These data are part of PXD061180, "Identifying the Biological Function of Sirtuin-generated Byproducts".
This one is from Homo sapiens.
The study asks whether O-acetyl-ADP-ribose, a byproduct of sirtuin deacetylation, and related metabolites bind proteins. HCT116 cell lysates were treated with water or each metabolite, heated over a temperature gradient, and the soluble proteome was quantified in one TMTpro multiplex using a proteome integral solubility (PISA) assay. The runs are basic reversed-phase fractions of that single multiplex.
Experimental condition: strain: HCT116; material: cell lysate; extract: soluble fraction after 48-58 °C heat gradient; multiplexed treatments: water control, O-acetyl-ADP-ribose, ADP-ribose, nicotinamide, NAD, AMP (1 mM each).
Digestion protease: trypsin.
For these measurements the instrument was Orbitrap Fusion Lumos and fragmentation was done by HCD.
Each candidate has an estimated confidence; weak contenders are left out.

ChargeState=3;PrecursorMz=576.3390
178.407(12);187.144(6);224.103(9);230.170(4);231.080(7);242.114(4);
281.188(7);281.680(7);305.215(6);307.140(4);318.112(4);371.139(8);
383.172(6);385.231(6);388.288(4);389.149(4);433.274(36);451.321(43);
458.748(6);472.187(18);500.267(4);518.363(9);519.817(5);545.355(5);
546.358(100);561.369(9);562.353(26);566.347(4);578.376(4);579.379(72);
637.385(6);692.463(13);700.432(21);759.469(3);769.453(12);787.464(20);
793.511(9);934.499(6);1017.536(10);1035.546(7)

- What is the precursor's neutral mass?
  1725.995 Da, which is the difference m/z − 1.00728 multiplied by 3.

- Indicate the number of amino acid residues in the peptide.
  Residue count: 10.

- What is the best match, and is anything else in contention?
  [TMTpro]-QLPGSM[Oxidation]TIQK[TMTpro] (near certain, 99%)

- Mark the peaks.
  451.32: y1, 579.38: y2, 692.46: y3, 793.51: y4, 433.27: b1, 546.36: b2, 700.43: b4, 787.46: b5, 934.50: b6, 1035.55: b7, 561.37: y2-H2O, 562.35: y2-NH3, 281.68: y2-NH3++, 769.45: b5-H2O, 1017.54: b7-H2O, 518.36: a2, 759.47: a5, 224.10: int. PGS-H2O, 242.11: int. PGS, 389.15: int. PGSM[Oxidation], 305.22: intact tag

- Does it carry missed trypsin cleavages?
  Zero missed sites.